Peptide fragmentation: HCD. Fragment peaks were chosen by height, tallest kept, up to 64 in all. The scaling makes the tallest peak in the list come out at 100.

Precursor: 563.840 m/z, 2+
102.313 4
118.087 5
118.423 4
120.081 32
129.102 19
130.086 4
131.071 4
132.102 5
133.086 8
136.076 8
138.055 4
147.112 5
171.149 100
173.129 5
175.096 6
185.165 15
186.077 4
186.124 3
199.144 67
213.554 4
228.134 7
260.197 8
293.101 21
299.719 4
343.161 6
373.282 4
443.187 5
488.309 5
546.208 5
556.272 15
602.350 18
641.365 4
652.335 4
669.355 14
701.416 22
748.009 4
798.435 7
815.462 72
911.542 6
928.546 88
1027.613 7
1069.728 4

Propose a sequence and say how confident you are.
VVINVNN[Deamidated]ILK (prob. 0.85)

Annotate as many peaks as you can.
m/z 147.112: y1
m/z 260.197: y2
m/z 373.282: y3
m/z 488.309: y4
m/z 602.350: y5
m/z 701.416: y6
m/z 815.462: y7
m/z 928.546: y8
m/z 1027.613: y9
m/z 199.144: b2
m/z 129.102: y1-H2O
m/z 130.086: y1-NH3
m/z 798.435: y7-NH3
m/z 171.149: a2
m/z 228.134: int IN
m/z 343.161: int NN[Deamidated]I
m/z 443.187: int NVNN[Deamidated]

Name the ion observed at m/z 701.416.
m/z 701.416 represents y6, namely the last 6 residues (VNNILK), charge 1+.